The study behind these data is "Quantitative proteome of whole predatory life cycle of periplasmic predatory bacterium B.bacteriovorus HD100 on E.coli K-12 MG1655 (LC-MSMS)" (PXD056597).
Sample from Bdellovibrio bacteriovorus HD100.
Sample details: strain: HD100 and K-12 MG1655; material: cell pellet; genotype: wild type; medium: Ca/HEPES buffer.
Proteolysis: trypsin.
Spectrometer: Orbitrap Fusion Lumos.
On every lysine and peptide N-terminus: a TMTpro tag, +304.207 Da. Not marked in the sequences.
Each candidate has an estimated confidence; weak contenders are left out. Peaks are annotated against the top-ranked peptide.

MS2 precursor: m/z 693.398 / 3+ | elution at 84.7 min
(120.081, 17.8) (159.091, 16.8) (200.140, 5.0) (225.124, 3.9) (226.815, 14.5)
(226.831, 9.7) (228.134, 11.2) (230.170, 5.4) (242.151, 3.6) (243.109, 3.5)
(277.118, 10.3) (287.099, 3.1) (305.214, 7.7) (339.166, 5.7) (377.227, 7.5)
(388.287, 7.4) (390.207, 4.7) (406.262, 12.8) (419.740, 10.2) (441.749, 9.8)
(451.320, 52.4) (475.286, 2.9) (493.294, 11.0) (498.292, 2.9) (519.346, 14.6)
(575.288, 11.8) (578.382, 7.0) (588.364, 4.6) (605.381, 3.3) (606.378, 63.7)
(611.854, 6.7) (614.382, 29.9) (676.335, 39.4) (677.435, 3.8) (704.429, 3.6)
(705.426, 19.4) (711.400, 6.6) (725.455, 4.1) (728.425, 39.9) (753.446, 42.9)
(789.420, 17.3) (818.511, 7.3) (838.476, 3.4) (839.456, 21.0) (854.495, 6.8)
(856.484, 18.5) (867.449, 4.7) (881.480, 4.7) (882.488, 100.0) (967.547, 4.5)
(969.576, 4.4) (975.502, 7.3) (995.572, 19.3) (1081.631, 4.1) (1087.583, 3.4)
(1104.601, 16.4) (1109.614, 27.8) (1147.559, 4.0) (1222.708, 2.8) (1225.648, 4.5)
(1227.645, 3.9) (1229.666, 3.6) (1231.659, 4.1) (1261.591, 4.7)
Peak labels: y1 +K 451.320, y2 +Y 614.382, y3 +N 728.425, y4 +Q 856.484, y5 +I 969.576, b1 +T 406.262, b2 +S 493.294, b3 +L 606.378, b4 +F 753.446, b5 +E 882.488, b6 +L 995.572, b7 +N 1109.614, b8 +I 1222.708, y3-NH3 711.400, y4-H2O 838.476, y4-NH3 839.456, b2-H2O 475.286, b3-H2O 588.364, a3 578.382, a4 725.455, a5 854.495, LN-CO internal 200.140, LN internal 228.134, IQ internal 242.151, QN internal 243.109, FE internal 277.118, immonium F 120.081, tag ion 305.214
Leading candidate: TSLFELNIQNYK
Estimated confidence: 0.99
Competing matches: none in contention
Formula: C83[13C]14H154N18[15N]4O27
Calculated mass: 2077.1705 Da
Intensity explained: 64%
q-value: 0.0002
Precursor neutral mass: 2077.172 Da
Order not shown by the fragments: none
Probable co-eluting peptide: TLWINGDWITGQGASR, 3+, precursor 693.70. Ions: y4 390.207, b2 519.346, y6 575.288, y7 676.335, b3 705.426, y8 789.420, b4 818.511, y9 975.502, b7 1104.601, y12 1261.591